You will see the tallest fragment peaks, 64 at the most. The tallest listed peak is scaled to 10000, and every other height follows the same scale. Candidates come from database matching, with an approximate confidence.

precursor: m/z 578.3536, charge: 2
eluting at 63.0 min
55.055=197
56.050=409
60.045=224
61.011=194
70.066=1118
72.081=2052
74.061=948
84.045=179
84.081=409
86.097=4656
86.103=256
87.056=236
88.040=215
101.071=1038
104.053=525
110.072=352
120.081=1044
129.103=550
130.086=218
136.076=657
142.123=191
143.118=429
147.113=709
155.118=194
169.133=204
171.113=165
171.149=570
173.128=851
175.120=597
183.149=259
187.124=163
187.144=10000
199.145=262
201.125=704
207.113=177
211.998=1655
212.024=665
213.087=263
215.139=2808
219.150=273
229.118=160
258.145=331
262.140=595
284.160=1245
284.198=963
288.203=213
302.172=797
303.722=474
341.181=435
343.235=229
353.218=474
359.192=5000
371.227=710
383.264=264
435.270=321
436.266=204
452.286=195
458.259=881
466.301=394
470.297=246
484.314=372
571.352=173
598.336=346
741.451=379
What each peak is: 147.113 y1 +K, 262.140 y2 +D, 359.192 y3 +P, 458.259 y4 +V, 571.352 y5 +I, 741.451 y7 +GL, 371.227 y7²⁺, 215.139 b2 +TL, 302.172 b3 +S, 129.103 y1-H2O, 130.086 y1-NH3, 341.181 y3-H2O, 284.160 b3-H2O, 74.061 a1, 187.144 a2, 143.118 int LG-CO, 171.113 int LG, 173.128 int LS-CO, 201.125 int LS, 213.087 int PD, 258.145 int SLG, 284.198 int LGL, 383.264 int GLIV, 60.045 imm. S, 70.066 imm. P, 72.081 imm. V, 84.081 imm. K-NH3, 86.097 imm. L/I, 88.040 imm. D
Candidate sequences:
- TLSLGLIVPDK (0.99)
Elemental formula: C53H94N12O16
Error: +1.4 ppm
Cleavages seen: 8 of 10
Neutral mass: 1154.693 Da

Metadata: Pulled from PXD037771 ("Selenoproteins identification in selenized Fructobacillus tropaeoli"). The sample was prepared from Fructobacillus tropaeoli. The sample: strain: CRL 2034; material: cell-free extract; medium: MRSf; time: 24 h growth; extract: size-exclusion chromatography selenium peak fraction, trypsin digest. Digestion was done with trypsin. Instrument used: Q Exactive HF. Fragmentation used: HCD.